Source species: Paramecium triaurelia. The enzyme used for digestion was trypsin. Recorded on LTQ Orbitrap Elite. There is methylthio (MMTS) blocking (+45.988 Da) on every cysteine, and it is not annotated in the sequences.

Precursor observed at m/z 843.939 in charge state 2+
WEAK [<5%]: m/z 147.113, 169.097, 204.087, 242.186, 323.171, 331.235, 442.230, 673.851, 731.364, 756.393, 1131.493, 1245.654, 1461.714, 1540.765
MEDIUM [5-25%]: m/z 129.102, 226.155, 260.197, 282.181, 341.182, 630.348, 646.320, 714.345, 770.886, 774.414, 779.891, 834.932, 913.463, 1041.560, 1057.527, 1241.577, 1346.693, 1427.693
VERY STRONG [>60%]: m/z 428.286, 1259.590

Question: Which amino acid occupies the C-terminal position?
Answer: Lysine [K].

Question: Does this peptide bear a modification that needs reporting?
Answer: Nope.

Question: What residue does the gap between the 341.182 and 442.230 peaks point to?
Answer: That is a gap of 101.048, so it matches threonine (T) (residue mass 101.048).

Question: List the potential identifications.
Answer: KPDTGFKPADSDPAIK
Reliability: firm

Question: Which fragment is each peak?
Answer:
147.113,y1
260.197,y2
331.235,y3
428.286,y4
630.348,y6
913.463,y9
1041.560,y10
1245.654,y12
1346.693,y13
673.851,y13^2
1461.714,y14
731.364,y14^2
779.891,y15^2
226.155,b2
341.182,b3
442.230,b4
646.320,b6
774.414,b7
1057.527,b10
1259.590,b12
714.345,b14^2
1540.765,b15
770.886,b15^2
129.102,y1-H2O
242.186,y2-H2O
323.171,b3-H2O
1241.577,b12-H2O
834.932,precursor-H2O^2
169.097,internal PA
282.181,internal PAI

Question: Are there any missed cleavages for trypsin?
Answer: No, none.

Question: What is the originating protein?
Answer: Uncharacterized protein (POCTA_138.1.T0090058, A0A8S1SCR8, Paramecium octaurelia), residues 4115 to 4130.

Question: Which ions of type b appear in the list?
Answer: b2, b3, b4, b6, b7, b10, b12, b14 and b15.